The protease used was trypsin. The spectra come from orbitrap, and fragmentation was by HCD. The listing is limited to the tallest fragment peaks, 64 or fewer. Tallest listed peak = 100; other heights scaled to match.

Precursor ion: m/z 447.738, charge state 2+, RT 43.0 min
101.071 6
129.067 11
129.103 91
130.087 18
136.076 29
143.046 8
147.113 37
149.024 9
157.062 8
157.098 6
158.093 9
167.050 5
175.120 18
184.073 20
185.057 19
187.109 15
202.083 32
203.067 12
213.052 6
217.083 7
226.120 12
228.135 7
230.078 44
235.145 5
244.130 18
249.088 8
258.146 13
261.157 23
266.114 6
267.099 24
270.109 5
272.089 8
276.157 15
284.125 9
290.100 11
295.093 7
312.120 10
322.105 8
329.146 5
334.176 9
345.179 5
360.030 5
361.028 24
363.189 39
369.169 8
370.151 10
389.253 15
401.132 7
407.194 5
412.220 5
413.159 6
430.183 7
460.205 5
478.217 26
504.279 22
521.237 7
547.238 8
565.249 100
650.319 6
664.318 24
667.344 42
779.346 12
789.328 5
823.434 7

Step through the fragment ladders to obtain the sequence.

Converting the precursor at m/z 447.738 (2+) to neutral mass gives 893.461 Da.

y series, C-terminal end first, starting from the mass of water plus a proton (19.018):
y1 147.113: +128.095 = K
y2 261.157: +114.044 = N
y3 389.253: +128.096 = K
y4 504.279: +115.026 = D
y5 667.344: +163.065 = Y
y ion 823.434: +156.090 = possibly R, or G + V
Going from the last y ion to the whole peptide (MH+): 71.03 = A

Take a proton (1.007) as the start and read the b series from the N-terminus:
b ion 129.067: +128.060 = possibly Q, or A + G
b ion 228.135: +99.068 = V

Between the cleavages of b 129.067 and y 823.434, by the precursor mass: 57.02 = G

Matched to AGVYDKNK, 893.461 Da calc.

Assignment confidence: secure
Matched peaks: a2 at 101.071; b2 at 129.067; y1-H2O at 129.103; y1-NH3 at 130.087; immonium Y at 136.076; y1 at 147.113; b3 at 228.135; y2-NH3 at 244.130; y2 at 261.157; y5²⁺ at 334.176; y3 at 389.253; int. YDK at 407.194; y7²⁺ at 412.220; y4 at 504.279; int. YDKN at 521.237; y5-NH3 at 650.319; y5 at 667.344; y7 at 823.434
Probably mixed in: NDVSDSEK [z=2] - b2 at 230.078; y2 at 276.157; b3 at 329.146; y3 at 363.189; y4 at 478.217; y5 at 565.249; y6 at 664.318; y7 at 779.346